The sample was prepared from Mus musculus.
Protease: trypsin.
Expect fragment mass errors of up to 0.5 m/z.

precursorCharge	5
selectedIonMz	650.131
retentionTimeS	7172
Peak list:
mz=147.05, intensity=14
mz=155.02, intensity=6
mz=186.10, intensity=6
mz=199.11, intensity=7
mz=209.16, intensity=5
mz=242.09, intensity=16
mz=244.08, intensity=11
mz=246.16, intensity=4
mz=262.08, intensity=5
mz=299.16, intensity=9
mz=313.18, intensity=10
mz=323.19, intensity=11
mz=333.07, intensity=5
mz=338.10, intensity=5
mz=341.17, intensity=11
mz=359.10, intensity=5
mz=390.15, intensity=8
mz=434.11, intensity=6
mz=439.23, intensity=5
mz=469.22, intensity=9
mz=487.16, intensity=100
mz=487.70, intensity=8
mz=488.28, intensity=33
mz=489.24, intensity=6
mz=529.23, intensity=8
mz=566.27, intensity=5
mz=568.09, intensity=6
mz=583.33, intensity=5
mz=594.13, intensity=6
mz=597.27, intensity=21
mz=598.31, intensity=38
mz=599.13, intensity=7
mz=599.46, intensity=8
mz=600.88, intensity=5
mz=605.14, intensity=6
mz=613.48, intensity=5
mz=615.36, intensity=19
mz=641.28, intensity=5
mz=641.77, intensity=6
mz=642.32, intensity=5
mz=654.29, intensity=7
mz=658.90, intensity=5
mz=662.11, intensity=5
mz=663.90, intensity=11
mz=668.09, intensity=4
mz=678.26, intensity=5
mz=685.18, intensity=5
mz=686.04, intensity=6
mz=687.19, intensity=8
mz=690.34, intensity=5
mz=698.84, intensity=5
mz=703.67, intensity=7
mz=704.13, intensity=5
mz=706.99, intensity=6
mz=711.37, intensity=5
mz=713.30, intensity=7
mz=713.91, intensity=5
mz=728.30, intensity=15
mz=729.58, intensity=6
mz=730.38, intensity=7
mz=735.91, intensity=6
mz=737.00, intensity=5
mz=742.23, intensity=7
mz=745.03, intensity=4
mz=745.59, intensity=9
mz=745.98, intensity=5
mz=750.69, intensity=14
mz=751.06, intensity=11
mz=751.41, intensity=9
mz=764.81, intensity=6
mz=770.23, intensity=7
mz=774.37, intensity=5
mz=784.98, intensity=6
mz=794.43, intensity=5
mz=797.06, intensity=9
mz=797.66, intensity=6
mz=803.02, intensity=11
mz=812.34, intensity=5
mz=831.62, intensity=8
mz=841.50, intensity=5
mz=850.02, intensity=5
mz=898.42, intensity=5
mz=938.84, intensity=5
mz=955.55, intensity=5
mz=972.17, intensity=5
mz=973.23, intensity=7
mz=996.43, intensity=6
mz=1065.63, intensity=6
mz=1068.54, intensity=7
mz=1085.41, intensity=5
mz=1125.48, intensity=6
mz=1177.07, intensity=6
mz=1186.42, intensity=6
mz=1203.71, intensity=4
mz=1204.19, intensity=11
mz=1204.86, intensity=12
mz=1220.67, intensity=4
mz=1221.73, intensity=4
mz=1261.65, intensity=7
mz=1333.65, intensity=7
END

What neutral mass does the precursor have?
3245.619 Da, which is the difference m/z − 1.00728 multiplied by 5.

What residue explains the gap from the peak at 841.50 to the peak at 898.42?
Subtraction gives 56.92, which matches the residue mass of glycine (G) (57.02).

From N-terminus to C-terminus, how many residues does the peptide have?
28 residues long.

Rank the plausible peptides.
1. ISHTEEDC[+57.0215]LTFKVHQYFNVGLIQPGSVK	secure

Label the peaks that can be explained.
ion	m/z
y1	147.05
y2	246.16
y3	333.07
y4	390.15
y5	487.16
y5(2+)	244.08
y6	615.36
y7	728.30
y8	841.50
y9	898.42
b3	338.10
b4	439.23
b5	568.09
b7	812.34
b9	1085.41
b10	1186.42
b11	1333.65
b16(3+)	663.90
b18(2+)	1125.48
b18(3+)	750.69
b20(3+)	803.02
y5-H2O	469.22
y6-H2O	597.27
y6-NH3	598.31
y6-NH3 iso1	599.13